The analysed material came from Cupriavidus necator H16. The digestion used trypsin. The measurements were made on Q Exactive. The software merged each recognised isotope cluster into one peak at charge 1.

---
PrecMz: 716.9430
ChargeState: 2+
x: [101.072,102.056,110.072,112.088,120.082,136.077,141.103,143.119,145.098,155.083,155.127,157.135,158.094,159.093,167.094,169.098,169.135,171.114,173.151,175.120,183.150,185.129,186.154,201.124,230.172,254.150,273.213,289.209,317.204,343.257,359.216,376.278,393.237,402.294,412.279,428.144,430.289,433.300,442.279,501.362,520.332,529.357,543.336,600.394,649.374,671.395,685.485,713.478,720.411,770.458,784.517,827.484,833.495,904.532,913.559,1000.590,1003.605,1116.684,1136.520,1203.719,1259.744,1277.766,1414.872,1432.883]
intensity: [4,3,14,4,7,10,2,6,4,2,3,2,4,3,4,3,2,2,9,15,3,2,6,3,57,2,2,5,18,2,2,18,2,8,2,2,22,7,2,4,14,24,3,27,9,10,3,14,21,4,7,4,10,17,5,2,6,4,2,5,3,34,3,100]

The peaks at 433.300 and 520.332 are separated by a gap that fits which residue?
gap=87.032; residue=serine (S); residue mass=87.032

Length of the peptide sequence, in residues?
The peptide has 10 residues.

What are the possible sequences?
[TMT6plex]-SLVAIAESGK[TMT6plex], very strong, 99%

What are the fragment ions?
- y1, 376.278
- y2, 433.300
- y3, 520.332
- y4, 649.374
- y5, 720.411
- y6, 833.495
- y7, 904.532
- y8, 1003.605
- y9, 1116.684
- b1, 317.204
- b2, 430.289
- b3, 529.357
- b4, 600.394
- b5, 713.478
- b6, 784.517
- b7, 913.559
- b8, 1000.590
- b2-H2O, 412.279
- a1, 289.209
- a2, 402.294
- a3, 501.362
- a5, 685.485
- prec, 1432.883
- int. VA-CO, 143.119
- int. AI-CO, 157.135
- int. VA, 171.114
- int. AI, 185.129
- imm(E), 102.056
- whole tag, 230.172

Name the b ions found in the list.
b1, b2, b3, b4, b5, b6, b7 and b8.

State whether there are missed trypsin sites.
No, none.

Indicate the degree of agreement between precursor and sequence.
The deviation from the calculated m/z of 716.9424 is +0.8 ppm.